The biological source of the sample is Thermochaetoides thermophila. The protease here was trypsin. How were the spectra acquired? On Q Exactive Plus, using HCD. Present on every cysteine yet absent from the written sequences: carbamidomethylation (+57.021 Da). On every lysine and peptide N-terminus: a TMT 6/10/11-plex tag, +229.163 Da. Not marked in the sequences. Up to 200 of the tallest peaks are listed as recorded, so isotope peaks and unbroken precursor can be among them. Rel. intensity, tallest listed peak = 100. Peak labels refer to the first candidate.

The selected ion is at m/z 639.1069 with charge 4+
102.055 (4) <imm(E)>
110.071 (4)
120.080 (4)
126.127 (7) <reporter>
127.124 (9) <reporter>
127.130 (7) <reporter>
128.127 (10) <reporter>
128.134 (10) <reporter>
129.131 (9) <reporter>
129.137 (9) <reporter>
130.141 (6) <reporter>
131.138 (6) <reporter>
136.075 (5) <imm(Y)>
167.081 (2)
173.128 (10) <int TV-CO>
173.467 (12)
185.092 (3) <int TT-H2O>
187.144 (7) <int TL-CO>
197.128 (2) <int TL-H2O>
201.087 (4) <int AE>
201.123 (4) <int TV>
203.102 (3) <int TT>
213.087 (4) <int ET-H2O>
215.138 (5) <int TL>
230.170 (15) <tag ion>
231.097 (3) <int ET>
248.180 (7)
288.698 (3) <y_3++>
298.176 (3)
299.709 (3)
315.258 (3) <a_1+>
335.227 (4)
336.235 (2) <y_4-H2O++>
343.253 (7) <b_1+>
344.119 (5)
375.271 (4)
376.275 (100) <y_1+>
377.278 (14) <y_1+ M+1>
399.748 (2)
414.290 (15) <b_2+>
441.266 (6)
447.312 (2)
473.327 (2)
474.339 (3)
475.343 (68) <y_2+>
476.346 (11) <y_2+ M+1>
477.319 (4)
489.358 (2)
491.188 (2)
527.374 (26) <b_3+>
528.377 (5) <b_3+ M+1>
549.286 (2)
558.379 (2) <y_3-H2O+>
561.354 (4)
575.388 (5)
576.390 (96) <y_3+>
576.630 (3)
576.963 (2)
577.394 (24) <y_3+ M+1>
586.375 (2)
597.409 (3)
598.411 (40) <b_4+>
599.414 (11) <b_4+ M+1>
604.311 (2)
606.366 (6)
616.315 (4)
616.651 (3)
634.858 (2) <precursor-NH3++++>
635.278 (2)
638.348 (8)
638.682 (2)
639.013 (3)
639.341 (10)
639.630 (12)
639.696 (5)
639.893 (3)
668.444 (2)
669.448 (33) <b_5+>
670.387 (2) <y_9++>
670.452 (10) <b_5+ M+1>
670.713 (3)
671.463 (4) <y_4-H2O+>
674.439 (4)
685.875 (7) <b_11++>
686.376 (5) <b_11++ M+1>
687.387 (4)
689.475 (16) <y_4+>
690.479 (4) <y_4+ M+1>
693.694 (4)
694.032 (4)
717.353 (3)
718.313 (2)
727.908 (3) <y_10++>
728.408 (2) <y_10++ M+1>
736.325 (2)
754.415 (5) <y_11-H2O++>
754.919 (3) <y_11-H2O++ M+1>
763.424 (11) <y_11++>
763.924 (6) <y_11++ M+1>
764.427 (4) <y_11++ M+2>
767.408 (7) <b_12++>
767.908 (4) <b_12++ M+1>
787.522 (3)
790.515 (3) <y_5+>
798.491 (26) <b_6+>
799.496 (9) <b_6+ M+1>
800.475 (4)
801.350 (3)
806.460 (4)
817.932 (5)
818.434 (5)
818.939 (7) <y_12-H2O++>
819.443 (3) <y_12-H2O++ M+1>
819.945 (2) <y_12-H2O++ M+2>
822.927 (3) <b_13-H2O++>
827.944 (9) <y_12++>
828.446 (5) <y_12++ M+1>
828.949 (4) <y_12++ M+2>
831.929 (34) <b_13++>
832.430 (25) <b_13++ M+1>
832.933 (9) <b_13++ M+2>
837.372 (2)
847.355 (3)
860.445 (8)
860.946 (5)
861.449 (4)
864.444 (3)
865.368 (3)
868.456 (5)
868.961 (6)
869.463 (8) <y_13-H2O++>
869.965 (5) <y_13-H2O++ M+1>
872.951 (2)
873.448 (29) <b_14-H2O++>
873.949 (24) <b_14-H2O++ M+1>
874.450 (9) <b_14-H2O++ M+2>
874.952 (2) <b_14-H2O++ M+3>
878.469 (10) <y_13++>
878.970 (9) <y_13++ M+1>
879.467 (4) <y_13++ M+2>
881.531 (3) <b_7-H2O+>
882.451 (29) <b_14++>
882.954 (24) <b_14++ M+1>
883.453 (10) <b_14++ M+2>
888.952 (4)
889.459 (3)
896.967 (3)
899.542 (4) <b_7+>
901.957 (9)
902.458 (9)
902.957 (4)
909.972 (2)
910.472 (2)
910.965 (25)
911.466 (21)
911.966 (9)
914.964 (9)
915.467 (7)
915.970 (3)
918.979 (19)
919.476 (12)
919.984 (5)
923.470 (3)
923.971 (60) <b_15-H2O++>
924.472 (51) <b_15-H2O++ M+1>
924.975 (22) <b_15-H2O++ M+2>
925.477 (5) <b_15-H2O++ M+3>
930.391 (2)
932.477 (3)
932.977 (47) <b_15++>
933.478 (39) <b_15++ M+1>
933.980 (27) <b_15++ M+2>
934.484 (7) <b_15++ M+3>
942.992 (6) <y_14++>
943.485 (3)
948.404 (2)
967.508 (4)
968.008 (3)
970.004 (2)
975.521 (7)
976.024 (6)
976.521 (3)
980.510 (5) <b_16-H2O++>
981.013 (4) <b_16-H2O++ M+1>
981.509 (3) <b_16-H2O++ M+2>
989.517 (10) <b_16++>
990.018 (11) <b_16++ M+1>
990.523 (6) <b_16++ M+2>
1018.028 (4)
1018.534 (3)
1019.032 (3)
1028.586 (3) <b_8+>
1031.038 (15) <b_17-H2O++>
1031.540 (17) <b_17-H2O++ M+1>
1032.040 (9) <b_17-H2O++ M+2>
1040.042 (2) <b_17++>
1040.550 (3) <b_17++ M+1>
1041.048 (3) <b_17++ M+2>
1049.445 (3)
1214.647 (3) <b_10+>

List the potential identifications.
{"LAIAAETEADRYETTLTVK": 0.99}

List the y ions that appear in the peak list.
y1, y2, y3, y4, y5, y9, y10, y11, y12, y13 and y14.